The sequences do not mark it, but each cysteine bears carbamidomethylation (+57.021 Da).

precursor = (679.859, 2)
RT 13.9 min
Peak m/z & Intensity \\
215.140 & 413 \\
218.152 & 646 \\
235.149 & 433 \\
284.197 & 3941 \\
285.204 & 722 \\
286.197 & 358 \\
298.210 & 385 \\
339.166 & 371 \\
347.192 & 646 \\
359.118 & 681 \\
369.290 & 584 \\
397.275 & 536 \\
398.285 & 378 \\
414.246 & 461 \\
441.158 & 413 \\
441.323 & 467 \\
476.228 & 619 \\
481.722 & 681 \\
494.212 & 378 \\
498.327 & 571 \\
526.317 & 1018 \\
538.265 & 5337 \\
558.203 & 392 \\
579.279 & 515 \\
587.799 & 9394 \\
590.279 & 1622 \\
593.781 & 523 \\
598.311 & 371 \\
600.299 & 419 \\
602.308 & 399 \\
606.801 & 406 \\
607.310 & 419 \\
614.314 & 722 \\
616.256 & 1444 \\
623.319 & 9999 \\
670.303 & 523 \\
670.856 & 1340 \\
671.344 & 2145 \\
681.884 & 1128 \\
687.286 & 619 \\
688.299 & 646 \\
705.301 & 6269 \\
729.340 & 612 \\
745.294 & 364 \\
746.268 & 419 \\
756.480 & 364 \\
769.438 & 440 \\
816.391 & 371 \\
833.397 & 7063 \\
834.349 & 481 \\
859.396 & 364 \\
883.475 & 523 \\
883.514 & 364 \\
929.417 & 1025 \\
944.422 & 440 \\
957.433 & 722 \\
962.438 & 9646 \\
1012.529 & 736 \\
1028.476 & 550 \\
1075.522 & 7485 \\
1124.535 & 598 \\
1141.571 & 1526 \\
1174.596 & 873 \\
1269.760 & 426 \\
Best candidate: IAVIEKDNEEAK (confident, 99%)
PTMs: none
Monoisotopic mass: 1357.7089 Da
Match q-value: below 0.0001
Source protein: Elongation factor Ts (tsf, A0A444VU99)
Measured neutral mass: 1357.703 Da
Stretches of unproven order: none
Assigned peaks: 218.152 (y2); 284.197 (b3); 347.192 (y3); 359.118 (internal-DNE); 397.275 (b4); 476.228 (y4); 481.722 (y8^2+); 498.327 (a5); 526.317 (b5); 538.265 (y9^2+); 579.279 (y10-17^2+); 587.799 (y10^2+); 590.279 (y5); 606.801 (b11^2+); 614.314 (y11-18^2+); 623.319 (y11^2+); 670.856 (p-18^2+); 671.344 (p-17^2+); 687.286 (y6-18); 705.301 (y6); 769.438 (b7); 833.397 (y7); 883.475 (b8); 944.422 (y8-18); 962.438 (y8); 1012.529 (b9); 1075.522 (y9); 1124.535 (b10-17); 1141.571 (b10); 1174.596 (y10)

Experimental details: Sample source (organism): Flavobacterium sp. F52. Sample details: strain: DSM2064 (UW101); material: whole cells; medium: minimal A medium with xyloglucan. Enzyme used for proteolysis: trypsin. Acquisition instrument: Orbitrap Fusion.